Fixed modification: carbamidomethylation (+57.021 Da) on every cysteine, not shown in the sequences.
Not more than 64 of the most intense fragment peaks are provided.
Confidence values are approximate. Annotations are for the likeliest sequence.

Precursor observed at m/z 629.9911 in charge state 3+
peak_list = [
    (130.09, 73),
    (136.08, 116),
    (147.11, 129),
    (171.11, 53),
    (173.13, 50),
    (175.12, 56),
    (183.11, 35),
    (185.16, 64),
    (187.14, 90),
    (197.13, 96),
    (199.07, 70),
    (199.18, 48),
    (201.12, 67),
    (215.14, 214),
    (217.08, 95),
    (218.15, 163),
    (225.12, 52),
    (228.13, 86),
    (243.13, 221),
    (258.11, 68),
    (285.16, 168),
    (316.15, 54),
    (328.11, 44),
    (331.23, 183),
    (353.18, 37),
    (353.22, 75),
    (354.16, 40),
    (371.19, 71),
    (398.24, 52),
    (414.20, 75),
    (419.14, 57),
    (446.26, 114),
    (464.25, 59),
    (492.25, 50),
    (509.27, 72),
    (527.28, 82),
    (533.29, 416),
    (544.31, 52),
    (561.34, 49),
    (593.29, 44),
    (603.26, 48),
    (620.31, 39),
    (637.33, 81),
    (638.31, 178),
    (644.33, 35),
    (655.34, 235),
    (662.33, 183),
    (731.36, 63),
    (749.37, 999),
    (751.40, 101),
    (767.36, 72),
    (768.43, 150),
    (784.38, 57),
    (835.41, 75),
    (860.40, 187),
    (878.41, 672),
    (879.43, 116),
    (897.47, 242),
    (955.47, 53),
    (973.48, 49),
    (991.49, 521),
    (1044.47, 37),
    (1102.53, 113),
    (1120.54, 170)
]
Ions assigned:
147.11,y(1) +K
218.15,y(2) +A
331.23,y(3) +L
446.26,y(4) +D
533.29,y(5) +S
662.33,y(6) +E
749.37,y(7) +S
878.41,y(8) +E
991.49,y(9) +L
1120.54,y(10) +E
228.13,b(2) +LN
285.16,b(3) +G
398.24,b(4) +L
527.28,b(5) +E
655.34,b(6) +Q
768.43,b(7) +L
897.47,b(8) +E
130.09,y(1)-NH3
201.12,y(2)-NH3
644.33,y(6)-H2O
731.36,y(7)-H2O
860.40,y(8)-H2O
973.48,y(9)-H2O
1102.53,y(10)-H2O
879.43,y(16)-NH3 2+
509.27,b(5)-H2O
637.33,b(6)-H2O
638.31,b(6)-NH3
751.40,b(7)-NH3
171.11,internal GL
199.07,internal ES-H2O
215.14,internal LE-CO
217.08,internal ES
225.12,internal LE-H2O
243.13,internal LE
258.11,internal EQ
316.15,internal SDL
371.19,internal LEQ
414.20,internal NGLE
419.14,internal SESD
Assignment: LNGLEQLELESESDLAK
Estimated probability: 0.99
Mods: none
Molecular formula: C80H134N20O32
Theoretical neutral mass: 1886.9473 Da
Error: +2.2 ppm
Share of listed intensity explained: 83%
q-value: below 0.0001
Source protein: Uncharacterized protein (SMACR_00458, A0A8S8ZR84)
Residues: 145-161
Species: Sordaria macrospora

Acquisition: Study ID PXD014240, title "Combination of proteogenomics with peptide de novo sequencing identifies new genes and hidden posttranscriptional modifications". Source organism: Sordaria macrospora. Protease for the digest: trypsin.